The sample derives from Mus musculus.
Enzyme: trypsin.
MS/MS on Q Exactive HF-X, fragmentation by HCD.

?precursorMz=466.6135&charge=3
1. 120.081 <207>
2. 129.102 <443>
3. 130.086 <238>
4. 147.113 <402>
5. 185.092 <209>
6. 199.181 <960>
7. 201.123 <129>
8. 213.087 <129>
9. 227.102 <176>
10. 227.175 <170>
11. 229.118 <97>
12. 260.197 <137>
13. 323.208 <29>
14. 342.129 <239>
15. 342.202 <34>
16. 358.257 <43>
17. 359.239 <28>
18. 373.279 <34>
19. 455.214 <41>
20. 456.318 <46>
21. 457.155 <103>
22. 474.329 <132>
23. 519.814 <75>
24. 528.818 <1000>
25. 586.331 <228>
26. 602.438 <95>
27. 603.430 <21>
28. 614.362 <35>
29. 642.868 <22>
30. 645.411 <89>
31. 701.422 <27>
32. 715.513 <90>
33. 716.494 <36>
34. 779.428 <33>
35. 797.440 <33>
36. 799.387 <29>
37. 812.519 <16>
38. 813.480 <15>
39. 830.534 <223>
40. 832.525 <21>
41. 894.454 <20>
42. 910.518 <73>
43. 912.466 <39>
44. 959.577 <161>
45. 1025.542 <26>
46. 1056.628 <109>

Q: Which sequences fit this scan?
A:
1. IIDPEDLKTLLK [near certain]

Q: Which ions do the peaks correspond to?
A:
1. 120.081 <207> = ?
2. 129.102 <443> = y1-H2O
3. 130.086 <238> = y1-NH3
4. 147.113 <402> = y1
5. 185.092 <209> = int(DP-CO)
6. 199.181 <960> = a2
7. 201.123 <129> = int(ID-CO)
8. 213.087 <129> = int(DP)
9. 227.102 <176> = int(PE)
10. 227.175 <170> = b2
11. 229.118 <97> = int(ID)
12. 260.197 <137> = y2
13. 323.208 <29> = ?
14. 342.129 <239> = int(DPE)
15. 342.202 <34> = b3
16. 358.257 <43> = y6²⁺
17. 359.239 <28> = ?
18. 373.279 <34> = y3
19. 455.214 <41> = int(IDPE)
20. 456.318 <46> = y4-H2O
21. 457.155 <103> = int(DPED)
22. 474.329 <132> = y4
23. 519.814 <75> = y9-H2O²⁺
24. 528.818 <1000> = y9²⁺
25. 586.331 <228> = y10²⁺
26. 602.438 <95> = ?
27. 603.430 <21> = ?
28. 614.362 <35> = ?
29. 642.868 <22> = y11²⁺
30. 645.411 <89> = ?
31. 701.422 <27> = ?
32. 715.513 <90> = y6
33. 716.494 <36> = ?
34. 779.428 <33> = ?
35. 797.440 <33> = ?
36. 799.387 <29> = ?
37. 812.519 <16> = y7-H2O
38. 813.480 <15> = ?
39. 830.534 <223> = y7
40. 832.525 <21> = ?
41. 894.454 <20> = ?
42. 910.518 <73> = ?
43. 912.466 <39> = ?
44. 959.577 <161> = y8
45. 1025.542 <26> = b9
46. 1056.628 <109> = y9

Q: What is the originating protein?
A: Bromodomain adjacent to zinc finger domain protein 2B (Baz2b, A2AUY4), residues 1641 to 1652.